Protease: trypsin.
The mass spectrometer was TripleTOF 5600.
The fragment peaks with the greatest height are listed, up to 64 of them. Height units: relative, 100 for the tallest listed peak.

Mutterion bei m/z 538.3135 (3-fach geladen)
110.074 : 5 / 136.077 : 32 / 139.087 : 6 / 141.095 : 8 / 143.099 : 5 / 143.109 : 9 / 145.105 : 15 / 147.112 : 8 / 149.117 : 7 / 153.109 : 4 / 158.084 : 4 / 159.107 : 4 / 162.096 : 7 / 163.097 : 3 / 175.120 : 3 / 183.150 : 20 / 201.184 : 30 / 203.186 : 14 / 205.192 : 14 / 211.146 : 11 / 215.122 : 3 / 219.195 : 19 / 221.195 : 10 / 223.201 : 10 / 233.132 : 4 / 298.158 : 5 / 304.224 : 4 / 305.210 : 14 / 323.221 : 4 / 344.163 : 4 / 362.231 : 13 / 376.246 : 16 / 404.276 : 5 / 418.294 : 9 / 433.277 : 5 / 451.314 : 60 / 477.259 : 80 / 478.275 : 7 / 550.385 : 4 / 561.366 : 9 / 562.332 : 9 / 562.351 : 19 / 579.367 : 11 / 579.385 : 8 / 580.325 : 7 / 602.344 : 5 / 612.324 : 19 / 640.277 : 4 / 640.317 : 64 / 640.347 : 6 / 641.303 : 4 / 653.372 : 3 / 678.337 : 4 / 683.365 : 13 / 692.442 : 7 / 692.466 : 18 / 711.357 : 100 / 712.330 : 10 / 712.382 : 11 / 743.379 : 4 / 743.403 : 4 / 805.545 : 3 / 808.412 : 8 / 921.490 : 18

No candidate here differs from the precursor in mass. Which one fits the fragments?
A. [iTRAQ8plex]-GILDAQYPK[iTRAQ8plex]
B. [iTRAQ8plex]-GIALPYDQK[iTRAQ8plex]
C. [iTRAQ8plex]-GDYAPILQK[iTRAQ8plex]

Answer: C ([iTRAQ8plex]-GDYAPILQK[iTRAQ8plex]). How many b and y ions match? 2 for A, 3 for B and 10 for C.

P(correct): 0.90
Assignments: 711.357 = b4 | 477.259 = b2 | 640.317 = b3 | 451.314 = y1 | 136.077 = imm Y | 612.324 = a3 | 562.351 = y2-NH3 | 692.466 = y3 | 921.490 = b6 | 305.210 = intact tag | 683.365 = a4 | 362.231 = b1 | 561.366 = y2-H2O | 579.385 = y2 | 808.412 = b5 | 805.545 = y4